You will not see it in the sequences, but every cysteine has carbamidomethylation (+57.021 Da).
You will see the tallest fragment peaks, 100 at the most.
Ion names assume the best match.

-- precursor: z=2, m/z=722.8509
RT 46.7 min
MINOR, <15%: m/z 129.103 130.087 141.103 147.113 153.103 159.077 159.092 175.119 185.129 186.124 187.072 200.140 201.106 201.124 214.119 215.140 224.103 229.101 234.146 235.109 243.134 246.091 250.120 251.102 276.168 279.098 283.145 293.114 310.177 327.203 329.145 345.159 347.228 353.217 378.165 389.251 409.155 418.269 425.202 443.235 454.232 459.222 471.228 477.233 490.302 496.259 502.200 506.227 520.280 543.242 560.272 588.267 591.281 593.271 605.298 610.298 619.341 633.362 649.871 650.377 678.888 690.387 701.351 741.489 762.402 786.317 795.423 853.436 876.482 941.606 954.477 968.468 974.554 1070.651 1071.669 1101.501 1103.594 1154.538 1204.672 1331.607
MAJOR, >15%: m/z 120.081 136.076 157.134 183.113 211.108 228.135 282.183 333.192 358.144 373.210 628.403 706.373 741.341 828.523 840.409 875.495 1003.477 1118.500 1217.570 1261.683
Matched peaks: y1-18 129.103; y1-17 130.087; immonium Y 136.076; y1 147.113; immonium W 159.092; int. NV-28 186.124; a2 200.140; b2-17 211.108; int. NV 214.119; b2 228.135; int. MN 246.091; int. DY-28 251.102; int. DY 279.098; b3-17 310.177; b3 327.203; int. NVD 329.145; y2 333.192; int. VMN 345.159; int. VDY 378.165; int. MNY 409.155; b4-17 425.202; int. VDYV 477.233; y3 496.259; b5-17 588.267; y4-17 593.271; b5 605.298; y4 610.298; y5 741.341; y6 840.409; y7 1003.477; y8 1118.500; y9 1217.570; y10 1331.607
Proposed peptides:
1. LNVDYVMNYWK	99%
Elemental formula: C68H97N15O18S
Precursor mass error: +1.1 ppm
Matched intensity: 51%
Backbone bonds with an ion: 10 of 10
Source protein: Acidic mammalian chitinase (CHIA, Q9BZP6)
Residues: 241-251
Taxon: Homo sapiens
Residues the ladder does not order: none

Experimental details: The biological material was derived from Homo sapiens. Which fragmentation method? HCD.